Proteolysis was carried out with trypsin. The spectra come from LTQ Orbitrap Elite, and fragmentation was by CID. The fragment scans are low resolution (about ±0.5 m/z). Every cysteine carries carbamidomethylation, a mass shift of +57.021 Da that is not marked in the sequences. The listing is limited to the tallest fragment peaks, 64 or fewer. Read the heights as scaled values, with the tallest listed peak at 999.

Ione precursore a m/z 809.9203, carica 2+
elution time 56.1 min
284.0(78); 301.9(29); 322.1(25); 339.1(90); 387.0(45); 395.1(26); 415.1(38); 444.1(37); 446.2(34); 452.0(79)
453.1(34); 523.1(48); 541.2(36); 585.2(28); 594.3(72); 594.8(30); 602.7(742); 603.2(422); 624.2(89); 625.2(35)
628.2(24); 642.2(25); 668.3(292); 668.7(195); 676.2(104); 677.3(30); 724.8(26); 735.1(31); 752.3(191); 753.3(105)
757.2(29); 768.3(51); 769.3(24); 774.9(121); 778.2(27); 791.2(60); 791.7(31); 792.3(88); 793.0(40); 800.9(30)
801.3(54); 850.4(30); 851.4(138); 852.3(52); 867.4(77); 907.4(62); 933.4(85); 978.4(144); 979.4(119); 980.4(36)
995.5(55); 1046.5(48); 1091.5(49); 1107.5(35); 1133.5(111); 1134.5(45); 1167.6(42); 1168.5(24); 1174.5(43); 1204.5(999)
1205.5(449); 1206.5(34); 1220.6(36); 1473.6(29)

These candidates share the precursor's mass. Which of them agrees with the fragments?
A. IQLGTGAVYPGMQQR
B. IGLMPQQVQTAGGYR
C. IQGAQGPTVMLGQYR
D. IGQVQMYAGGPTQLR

Answer: B
In terms of matched b and y ions, the counts are 2 for A, 18 for B, 4 for C and 2 for D.

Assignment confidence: secure, 99%
Ions assigned: y3 (395.1); y4 (452.0); y5 (523.1); y6 (624.2); y7 (752.3); y8 (851.4); y9 (979.4); y10 (1107.5); y11 (1204.5); y11(2+) (602.7); y12(2+) (668.3); y13(2+) (724.8); b3 (284.0); b4 (415.1); b7 (768.3); b8 (867.4); b9 (995.5); b11 (1167.6); b8-17 (850.4); b9-17 (978.4); precursor-18(2+) (800.9); y6 iso1 (625.2); y7 iso1 (753.3); b7 iso1 (769.3); y8 iso1 (852.3); y9 iso1 (980.4); b11 iso1 (1168.5); y11 iso1 (1205.5)